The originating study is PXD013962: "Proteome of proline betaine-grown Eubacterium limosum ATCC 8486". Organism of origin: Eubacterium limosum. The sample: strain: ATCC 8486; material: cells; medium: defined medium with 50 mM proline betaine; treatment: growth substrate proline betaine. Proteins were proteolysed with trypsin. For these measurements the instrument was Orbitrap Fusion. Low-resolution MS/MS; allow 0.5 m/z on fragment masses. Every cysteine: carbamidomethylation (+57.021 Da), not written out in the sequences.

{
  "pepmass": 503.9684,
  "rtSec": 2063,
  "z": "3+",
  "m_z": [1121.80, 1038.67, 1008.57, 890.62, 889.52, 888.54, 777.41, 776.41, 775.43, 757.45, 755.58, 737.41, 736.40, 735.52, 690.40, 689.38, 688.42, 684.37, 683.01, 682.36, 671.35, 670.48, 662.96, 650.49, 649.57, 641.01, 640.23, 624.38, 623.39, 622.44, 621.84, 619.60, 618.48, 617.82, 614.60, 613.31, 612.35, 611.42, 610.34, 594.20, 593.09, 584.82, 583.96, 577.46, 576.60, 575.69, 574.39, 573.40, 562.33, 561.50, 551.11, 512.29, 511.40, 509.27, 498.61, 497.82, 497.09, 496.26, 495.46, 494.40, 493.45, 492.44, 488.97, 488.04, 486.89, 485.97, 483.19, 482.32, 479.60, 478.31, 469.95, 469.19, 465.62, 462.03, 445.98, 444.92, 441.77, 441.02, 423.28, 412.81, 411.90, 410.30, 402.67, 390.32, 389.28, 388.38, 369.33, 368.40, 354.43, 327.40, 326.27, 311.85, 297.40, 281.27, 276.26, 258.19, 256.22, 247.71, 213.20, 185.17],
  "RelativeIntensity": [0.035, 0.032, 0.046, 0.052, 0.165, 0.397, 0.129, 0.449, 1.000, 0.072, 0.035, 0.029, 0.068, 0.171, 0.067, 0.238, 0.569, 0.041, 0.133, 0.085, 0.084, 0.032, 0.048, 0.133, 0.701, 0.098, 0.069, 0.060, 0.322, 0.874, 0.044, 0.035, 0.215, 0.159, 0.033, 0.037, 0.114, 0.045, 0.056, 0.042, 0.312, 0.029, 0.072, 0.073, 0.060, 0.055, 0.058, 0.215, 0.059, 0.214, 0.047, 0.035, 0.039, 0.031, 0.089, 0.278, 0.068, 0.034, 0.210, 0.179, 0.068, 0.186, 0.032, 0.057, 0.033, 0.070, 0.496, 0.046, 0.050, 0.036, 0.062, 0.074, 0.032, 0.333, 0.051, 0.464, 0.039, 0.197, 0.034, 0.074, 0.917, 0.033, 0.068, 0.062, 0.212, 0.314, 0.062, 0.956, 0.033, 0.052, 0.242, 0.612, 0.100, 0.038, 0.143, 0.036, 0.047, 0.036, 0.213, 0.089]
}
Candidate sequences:
- IVIPAQISDALLEK	high, 99%
PTMs: none; Precursor mass error: +1.3 ppm; Explained intensity: 67%; Source protein: D-alanine--D-alanine ligase (ddl, A0A6N2Z8H5); Residues: 420-433; Taxon: Eubacterium limosum; Order not fixed by the main ion series: I1-V2
Peak identities: 775.43 = y7, 368.40 = b7++, 411.90 = b8++, 622.44 = b6, 649.57 = y12++, 311.85 = b6++, 688.42 = y6, 444.92 = y8++, 776.41 = y7 isotope, 888.54 = y8, 623.39 = b6 isotope, 388.38 = y7++, 593.09 = y11++, 326.27 = b3, 689.38 = y6 isotope, 573.40 = y5, 561.50 = b11++, 213.20 = b2, 389.28 = y3, 494.40 = b5, 735.52 = b7, 889.52 = y8 isotope, 617.82 = b12++, 276.26 = y2, 185.17 = a2, 682.36 = b13++, 671.35 = y6-NH3, 736.40 = b7 isotope, 390.32 = y3 isotope, 574.39 = y5 isotope, 1008.57 = b10, 258.19 = y2-H2O, 1121.80 = b11, 423.28 = b4